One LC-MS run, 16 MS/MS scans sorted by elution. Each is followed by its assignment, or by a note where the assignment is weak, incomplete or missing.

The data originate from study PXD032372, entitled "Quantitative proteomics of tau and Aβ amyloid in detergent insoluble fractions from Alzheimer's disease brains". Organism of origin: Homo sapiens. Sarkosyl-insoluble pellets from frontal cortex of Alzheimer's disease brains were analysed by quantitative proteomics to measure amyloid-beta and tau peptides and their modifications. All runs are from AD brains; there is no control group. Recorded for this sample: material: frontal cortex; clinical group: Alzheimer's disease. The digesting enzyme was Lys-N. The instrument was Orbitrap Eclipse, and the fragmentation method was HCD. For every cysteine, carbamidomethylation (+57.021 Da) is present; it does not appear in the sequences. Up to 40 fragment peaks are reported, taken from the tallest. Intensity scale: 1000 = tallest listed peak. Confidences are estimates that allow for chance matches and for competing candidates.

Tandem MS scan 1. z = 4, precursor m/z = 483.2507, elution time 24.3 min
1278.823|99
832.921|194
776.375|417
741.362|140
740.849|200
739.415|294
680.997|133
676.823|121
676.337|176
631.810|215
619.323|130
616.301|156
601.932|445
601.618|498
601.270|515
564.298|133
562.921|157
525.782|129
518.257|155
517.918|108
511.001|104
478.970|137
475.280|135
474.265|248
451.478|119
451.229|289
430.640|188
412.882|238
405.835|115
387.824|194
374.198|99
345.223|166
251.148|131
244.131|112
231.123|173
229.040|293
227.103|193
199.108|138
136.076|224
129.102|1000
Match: KHIAEDADRKYEEVAR (confidence 99%)
Formula: C82H132N26O28 | Bonds covered: 8 of 15 | From protein: Tropomyosin alpha-1 chain (TPM1, P09493)
Annotated peaks:
136.076  immonium Y
345.223  y3
374.198  b7-H2O++
412.882  y10+++
451.229  y11+++
474.265  y4
517.918  y13+++
518.257  y13+++ isotope
525.782  y8++
676.337  y11++
740.849  y12++
776.375  y13++
832.921  y14++

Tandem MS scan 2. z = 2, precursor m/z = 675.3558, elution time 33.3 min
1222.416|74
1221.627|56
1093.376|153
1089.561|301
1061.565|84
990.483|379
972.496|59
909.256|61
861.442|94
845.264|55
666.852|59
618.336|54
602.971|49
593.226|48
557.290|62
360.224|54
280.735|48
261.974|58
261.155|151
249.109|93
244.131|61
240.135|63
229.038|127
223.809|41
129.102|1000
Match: KGPSYGLSAEVKN (confidence 90%)
Formula: C59H96N16O20 | Bonds covered: 4 of 12
Annotated peaks:
244.131  y2-NH3
261.155  y2
360.224  y3
666.852  p-NH3++
861.442  b9
972.496  b10-H2O
990.483  b10
1061.565  a11
1089.561  b11
1221.627  y12

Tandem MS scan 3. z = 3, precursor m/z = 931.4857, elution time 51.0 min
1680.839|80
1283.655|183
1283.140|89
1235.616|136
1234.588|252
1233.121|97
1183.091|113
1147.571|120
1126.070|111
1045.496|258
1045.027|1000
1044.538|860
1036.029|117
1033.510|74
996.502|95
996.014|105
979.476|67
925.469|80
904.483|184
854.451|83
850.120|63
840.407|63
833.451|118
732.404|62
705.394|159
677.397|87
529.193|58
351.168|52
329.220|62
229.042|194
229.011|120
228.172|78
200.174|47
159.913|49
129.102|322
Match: KVTVNYPPTITESKSNEATTGRQASL (confidence 99%)
Formula: C119H198N34O43 | Bonds covered: 12 of 25 | From protein: Limbic system-associated membrane protein (LSAMP, Q13449)
Annotated peaks:
200.174  a2
228.172  b2
329.220  b3
677.397  a6
705.394  b6
732.404  y7
833.451  y8
840.407  y16++
904.483  y9
925.469  p-H2O+++
996.014  y19++
1036.029  y20-NH3++
1044.538  y20++
1126.070  y21++
1147.571  y11
1183.091  y22++
1234.588  y12
1283.140  y24++

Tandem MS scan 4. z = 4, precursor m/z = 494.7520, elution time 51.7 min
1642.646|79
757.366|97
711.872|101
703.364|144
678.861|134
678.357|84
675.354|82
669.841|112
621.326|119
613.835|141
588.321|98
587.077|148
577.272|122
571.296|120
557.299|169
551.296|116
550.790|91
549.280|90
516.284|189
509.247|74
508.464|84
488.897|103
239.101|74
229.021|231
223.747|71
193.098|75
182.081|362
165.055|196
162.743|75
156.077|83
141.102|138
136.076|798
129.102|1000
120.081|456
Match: KTAENFRALSTGEKGFGY (confidence 90%)
Formula: C88H134N24O28 | Bonds covered: 5 of 17 | From protein: Peptidyl-prolyl cis-trans isomerase A (PPIA, P62937)
Annotated peaks:
120.081  immonium F
136.076  immonium Y
182.081  y1
239.101  y2
516.284  b9++
550.790  b10-H2O++
551.296  b10-NH3++
571.296  y5
703.364  b13++
757.366  y7

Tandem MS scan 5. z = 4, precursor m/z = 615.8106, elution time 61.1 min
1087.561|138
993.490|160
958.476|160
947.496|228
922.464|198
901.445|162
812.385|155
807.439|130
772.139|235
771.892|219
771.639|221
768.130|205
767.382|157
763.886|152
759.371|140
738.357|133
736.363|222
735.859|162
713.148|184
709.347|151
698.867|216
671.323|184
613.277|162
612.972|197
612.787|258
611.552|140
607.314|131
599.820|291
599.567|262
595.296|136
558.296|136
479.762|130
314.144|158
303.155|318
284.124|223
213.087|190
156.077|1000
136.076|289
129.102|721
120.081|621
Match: KM(ox)AQALEELRSQHDEQVRLY (confidence 90%)
Formula: C104H170N32O35S | Bonds covered: 5 of 19 | From protein: Lamin-B2 (LMNB2, Q03252)
Annotated peaks:
136.076  immonium Y
558.296  y13+++
611.552  p-NH3++++
763.886  y12-NH3++
807.439  y6
901.445  y14++
922.464  y7
993.490  y16++

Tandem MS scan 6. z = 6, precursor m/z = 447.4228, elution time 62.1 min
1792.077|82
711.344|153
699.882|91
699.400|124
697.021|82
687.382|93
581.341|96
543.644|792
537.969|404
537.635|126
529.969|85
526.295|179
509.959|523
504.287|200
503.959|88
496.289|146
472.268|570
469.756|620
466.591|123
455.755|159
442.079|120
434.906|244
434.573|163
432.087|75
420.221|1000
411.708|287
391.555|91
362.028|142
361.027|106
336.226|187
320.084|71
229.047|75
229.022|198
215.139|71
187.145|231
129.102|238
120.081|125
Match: KGPVREGDVLTLLESEREARRLR (confidence 90%)
Formula: C113H199N39O36 | Bonds covered: 8 of 22 | From protein: Small ribosomal subunit protein eS28 (RPS28, P62857)
Annotated peaks:
187.145  int. LT-CO
215.139  int. LT
336.226  y5++
391.555  y9+++
411.708  b8-NH3++
420.221  b8++
434.573  y10+++
434.906  y10+++ isotope
469.756  b9++
472.268  y11+++
509.959  y12+++
526.295  b10++
543.644  y13+++
581.341  y14+++

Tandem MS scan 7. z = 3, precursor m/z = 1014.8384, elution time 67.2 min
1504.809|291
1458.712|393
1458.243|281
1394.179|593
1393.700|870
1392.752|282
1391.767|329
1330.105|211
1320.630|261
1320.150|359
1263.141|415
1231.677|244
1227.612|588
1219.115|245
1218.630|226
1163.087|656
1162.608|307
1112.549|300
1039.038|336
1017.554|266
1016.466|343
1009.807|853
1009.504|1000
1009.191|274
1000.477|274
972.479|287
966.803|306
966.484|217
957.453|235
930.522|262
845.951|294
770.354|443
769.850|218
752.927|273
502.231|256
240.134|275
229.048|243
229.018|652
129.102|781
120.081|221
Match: KEFNAETFTFHADICTLSEKERQIK (confidence 90%)
Formula: C134H208N36O43S | Bonds covered: 6 of 24 | From protein: Albumin (ALB, P02768)
Annotated peaks:
120.081  immonium F
129.102  y1-H2O
240.134  b2-H2O
502.231  b4-NH3
769.850  b13++
845.951  y14++
930.522  y7
1017.554  y8
1162.608  y19++
1231.677  y10
1504.809  y12

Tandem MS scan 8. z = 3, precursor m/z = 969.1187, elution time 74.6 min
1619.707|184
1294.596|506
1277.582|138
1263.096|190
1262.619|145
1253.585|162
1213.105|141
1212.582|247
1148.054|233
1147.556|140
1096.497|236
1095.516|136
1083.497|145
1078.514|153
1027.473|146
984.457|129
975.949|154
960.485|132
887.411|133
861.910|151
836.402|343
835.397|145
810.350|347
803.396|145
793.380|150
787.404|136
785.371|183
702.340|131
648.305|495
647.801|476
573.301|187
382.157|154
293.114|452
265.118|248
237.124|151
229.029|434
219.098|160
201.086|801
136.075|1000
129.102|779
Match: KLEEMGFKDTDPDSKPFSLQETYEA (confidence 90%)
Formula: C128H193N29O46S | Bonds covered: 6 of 24
Annotated peaks:
136.075  immonium Y
201.086  y2-H2O
219.098  y2
237.124  int. TY-CO
265.118  int. TY
293.114  int. YE
382.157  y3
573.301  int. PFSLQ
647.801  b11++
648.305  y11-NH3++
702.340  int. PFSLQE
835.397  b7
1027.473  y18-NH3++
1078.514  b9
1147.556  b20++
1148.054  b20++ isotope
1253.585  b22-H2O++
1262.619  b22++
1277.582  b11-NH3
1294.596  b11

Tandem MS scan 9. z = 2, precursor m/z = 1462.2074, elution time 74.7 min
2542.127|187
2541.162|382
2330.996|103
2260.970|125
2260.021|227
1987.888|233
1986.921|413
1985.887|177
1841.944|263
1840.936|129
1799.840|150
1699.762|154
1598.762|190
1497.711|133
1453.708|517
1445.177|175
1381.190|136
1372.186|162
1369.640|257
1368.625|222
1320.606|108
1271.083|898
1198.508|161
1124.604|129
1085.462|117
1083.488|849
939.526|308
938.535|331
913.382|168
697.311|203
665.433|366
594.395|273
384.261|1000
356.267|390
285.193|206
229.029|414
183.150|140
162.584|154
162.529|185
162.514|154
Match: KGVVPLAGTDGETTTQGLDGLSERCAQY (confidence 90%)
Formula: C122H199N35O46S | Bonds covered: 12 of 27 | From protein: Fructose-bisphosphate aldolase C (ALDOC, P09972)
Annotated peaks:
285.193  b3
356.267  a4
384.261  b4
594.395  b6
665.433  b7
697.311  y5
913.382  y7
938.535  b10
1083.488  y9
1124.604  b12
1198.508  y10
1368.625  y12
1369.640  y26++
1453.708  p-NH3++
1799.840  y16
1840.936  b19
1841.944  b19 isotope
1985.887  y18

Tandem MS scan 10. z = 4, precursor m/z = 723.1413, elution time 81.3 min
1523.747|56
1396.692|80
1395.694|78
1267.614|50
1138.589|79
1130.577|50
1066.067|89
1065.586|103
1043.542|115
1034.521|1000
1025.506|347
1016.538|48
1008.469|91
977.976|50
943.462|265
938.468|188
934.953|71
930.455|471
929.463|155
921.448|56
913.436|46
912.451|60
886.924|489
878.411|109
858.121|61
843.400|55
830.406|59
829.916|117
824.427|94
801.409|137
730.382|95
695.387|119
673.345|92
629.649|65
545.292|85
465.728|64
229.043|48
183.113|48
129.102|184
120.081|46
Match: KKFAEAFEAIPRALAENSGVKANEVIS (confidence 60%)
Annotated peaks:
120.081  immonium F
129.102  b2++
858.121  b24+++
1065.586  b20++

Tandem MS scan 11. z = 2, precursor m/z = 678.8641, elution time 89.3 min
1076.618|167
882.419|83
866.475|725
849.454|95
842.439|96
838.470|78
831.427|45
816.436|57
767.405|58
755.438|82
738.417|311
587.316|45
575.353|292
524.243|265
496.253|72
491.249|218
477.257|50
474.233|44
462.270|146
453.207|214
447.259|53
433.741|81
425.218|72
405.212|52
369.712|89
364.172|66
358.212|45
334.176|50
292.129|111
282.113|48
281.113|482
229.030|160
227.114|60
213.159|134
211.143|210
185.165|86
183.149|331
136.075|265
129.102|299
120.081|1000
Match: KYAVLYQPLFD (confidence 99%)
Formula: C67H97N13O17 | Bonds covered: 5 of 10 | From protein: Nucleosome assembly protein 1-like 1 (NAP1L1, P55209)
Annotated peaks:
120.081  immonium F
136.075  immonium Y
183.149  int. PL-CO
185.165  int. VL-CO
211.143  int. PL
213.159  int. VL
281.113  y2
292.129  int. YQ
334.176  int. YAV
358.212  int. PLF
369.712  b6++
405.212  int. LYQ
433.741  b7++
447.259  int. YAVL
462.270  b4
491.249  y4
575.353  b5
738.417  b6
849.454  b7-NH3
866.475  b7
1076.618  b9

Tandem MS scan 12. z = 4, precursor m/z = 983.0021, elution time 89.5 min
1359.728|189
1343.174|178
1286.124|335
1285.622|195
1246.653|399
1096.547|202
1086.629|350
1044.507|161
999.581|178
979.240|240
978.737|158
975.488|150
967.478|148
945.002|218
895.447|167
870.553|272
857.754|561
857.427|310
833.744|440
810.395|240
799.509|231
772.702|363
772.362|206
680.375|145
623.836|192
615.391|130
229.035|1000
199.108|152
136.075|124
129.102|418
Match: KLADDVDLEQVANETHGHVGADLAALCSEAALQAIRK (confidence 90%)
Formula: C166H274N50O58S | Bonds covered: 10 of 36 | From protein: Transitional endoplasmic reticulum ATPase (VCP, P55072)
Annotated peaks:
129.102  y1-H2O
615.391  y5
623.836  y11++
680.375  y12++
772.362  b22+++
772.702  b22+++ isotope
799.509  y7
833.744  b24+++
857.427  b25+++
857.754  b25+++ isotope
870.553  y8
978.737  p-NH3++++
999.581  y9
1086.629  y10
1096.547  y31+++
1246.653  y11
1285.622  b25++
1286.124  b25++ isotope
1343.174  y26-H2O++
1359.728  y12

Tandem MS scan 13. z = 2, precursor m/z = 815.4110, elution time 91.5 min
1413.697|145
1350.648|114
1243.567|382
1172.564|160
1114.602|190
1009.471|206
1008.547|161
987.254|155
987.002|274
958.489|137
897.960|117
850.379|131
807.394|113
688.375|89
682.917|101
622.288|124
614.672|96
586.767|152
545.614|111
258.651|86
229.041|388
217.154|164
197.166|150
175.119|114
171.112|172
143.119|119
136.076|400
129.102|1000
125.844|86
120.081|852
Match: KEDPQTFYYAVAVV (confidence 90%)
Formula: C77H112N16O23 | Bonds covered: 4 of 13 | From protein: Serotransferrin (TF, P02787)
Annotated peaks:
120.081  immonium F
136.076  immonium Y
217.154  y2
586.767  b9++
622.288  b10++
1009.471  b8
1243.567  b10

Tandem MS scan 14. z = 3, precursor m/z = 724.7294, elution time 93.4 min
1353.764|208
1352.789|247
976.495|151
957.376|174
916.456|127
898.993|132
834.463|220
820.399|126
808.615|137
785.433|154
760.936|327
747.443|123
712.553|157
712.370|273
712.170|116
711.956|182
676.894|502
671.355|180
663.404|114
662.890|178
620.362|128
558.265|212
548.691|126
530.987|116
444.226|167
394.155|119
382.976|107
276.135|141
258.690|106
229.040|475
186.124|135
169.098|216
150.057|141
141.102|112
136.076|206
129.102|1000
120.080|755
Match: KAVGPEITKTDLVPAFQNLM (confidence 60%)
Annotated peaks:
120.080  immonium F
141.102  b3-H2O++
150.057  y1
558.265  int. PAFQN
676.894  b13++
760.936  b15++
820.399  y7
834.463  b16++
1352.789  b13

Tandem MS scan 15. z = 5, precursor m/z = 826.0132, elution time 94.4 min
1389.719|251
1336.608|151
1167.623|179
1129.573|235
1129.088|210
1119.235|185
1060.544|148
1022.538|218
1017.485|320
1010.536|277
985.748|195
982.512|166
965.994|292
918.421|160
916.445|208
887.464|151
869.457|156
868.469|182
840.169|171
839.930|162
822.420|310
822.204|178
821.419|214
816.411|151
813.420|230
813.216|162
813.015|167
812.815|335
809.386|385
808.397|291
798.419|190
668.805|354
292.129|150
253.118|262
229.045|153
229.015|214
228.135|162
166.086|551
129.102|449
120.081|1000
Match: KKTDDVEAM(ox)SSQPALALDERKLGDVSPTQIDVSQFGSF (confidence 60%)
Annotated peaks:
120.081  immonium F
129.102  b2++
166.086  y1
228.135  b4-H2O++
253.118  y2
292.129  y3-H2O
668.805  b12++
809.386  b15++
813.216  p-CH4SO^5
813.420  y22+++
816.411  b7
822.420  p-H2O^5
887.464  b8
1119.235  b31+++
1336.608  b12

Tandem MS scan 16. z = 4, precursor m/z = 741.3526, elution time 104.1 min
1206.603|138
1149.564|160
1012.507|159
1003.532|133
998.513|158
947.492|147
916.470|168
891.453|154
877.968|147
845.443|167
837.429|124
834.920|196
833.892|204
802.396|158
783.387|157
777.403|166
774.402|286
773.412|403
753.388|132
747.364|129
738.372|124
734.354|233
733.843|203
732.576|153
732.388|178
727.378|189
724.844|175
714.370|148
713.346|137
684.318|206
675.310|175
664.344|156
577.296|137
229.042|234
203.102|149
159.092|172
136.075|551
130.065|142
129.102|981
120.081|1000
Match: KLISWYDNEFGYSNRVVDLM(ox)AHMAS (confidence 40%) / KLISWYDNEFGYSNRVVDLMAHM(ox)AS (confidence 20%)
The site of the modification is ambiguous.
Annotated peaks (first sequence):
120.081  immonium F
136.075  immonium Y
159.092  immonium W
833.892  y15++
1149.564  b9